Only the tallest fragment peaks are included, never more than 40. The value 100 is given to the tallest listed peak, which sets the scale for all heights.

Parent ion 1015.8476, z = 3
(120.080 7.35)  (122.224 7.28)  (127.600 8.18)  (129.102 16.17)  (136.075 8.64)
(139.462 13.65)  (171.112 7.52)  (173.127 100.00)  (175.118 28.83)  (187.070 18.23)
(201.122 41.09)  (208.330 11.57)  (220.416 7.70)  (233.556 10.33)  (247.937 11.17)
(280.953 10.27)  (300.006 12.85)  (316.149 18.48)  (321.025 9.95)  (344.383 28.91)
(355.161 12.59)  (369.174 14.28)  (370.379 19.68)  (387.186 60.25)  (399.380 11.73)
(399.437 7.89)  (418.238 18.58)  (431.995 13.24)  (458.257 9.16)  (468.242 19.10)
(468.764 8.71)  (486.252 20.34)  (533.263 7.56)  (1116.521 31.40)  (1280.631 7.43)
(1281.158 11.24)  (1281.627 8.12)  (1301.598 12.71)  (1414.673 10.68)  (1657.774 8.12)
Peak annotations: [(175.118, "y1+ +R"), (418.238, "y3+ +KD"), (533.263, "y4+ +D"), (1116.521, "y9+"), (1301.598, "y11+ +GQ"), (1414.673, "y12+ +L"), (1280.631, "y22++"), (201.122, "b2+ +SI"), (316.149, "b3+ +D"), (387.186, "b4+ +A"), (486.252, "b5+ +V"), (369.174, "b4-H2O+"), (468.242, "b5-H2O+"), (173.127, "a2+"), (458.257, "a5+"), (171.112, "int. AV"), (187.070, "int. DA"), (120.080, "F immonium"), (136.075, "Y immonium")]
Putative peptide: SIDAVVDVTNYVLLELGQPMHAFDKDR (confidence 90%)
Elemental formula: C135H213N35O43S
Calculated mass: 3044.5277 Da
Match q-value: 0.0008
Precursor neutral mass: 3044.521 Da

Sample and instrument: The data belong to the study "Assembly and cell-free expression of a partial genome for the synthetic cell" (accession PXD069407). The peptides result from digestion with trypsin. MS used: Q Exactive.